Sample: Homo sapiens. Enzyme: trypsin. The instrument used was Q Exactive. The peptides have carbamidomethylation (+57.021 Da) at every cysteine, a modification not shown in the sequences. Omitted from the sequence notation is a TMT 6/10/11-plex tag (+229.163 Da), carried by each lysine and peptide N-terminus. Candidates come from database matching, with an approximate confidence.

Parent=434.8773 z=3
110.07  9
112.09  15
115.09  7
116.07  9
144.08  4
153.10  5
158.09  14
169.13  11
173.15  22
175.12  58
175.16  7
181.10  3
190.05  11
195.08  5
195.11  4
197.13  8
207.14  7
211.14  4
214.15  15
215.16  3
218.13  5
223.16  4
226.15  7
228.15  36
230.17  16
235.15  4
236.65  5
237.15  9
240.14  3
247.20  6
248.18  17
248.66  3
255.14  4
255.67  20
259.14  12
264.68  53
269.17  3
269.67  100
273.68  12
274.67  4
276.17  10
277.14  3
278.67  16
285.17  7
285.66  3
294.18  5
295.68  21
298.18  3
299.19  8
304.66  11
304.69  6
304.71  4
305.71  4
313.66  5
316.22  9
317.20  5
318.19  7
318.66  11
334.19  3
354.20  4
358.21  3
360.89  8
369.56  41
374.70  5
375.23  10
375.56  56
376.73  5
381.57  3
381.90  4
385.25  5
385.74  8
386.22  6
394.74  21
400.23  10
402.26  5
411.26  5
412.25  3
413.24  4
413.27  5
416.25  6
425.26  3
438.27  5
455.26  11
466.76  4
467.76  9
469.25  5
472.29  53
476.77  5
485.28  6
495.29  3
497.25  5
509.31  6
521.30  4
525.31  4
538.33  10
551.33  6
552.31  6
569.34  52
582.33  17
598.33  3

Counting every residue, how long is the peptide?
Length: 8 residues.

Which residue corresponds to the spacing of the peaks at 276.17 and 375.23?
Gap 99.06: valine (V), residue mass 99.07.

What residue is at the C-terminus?
Arginine, R.

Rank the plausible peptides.
- S[+79.9663]RT[+79.9663]PPVTR (0.99)

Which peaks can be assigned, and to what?
m/z 175.12: y(1)
m/z 276.17: y(2)
m/z 375.23: y(3)
m/z 472.29: y(4)
m/z 236.65: y(4)^2
m/z 569.34: y(5)
m/z 285.17: y(5)^2
m/z 277.14: b(2)^2
m/z 158.09: y(1)-17
m/z 259.14: y(2)-17
m/z 358.21: y(3)-17
m/z 455.26: y(4)-17
m/z 551.33: y(5)-18
m/z 552.31: y(5)-17
m/z 228.15: b(2)-98^2
m/z 318.66: b(3)-98^2
m/z 294.18: int. PPV
m/z 298.18: int. PVT
m/z 112.09: Imm-R-17
m/z 230.17: whole tag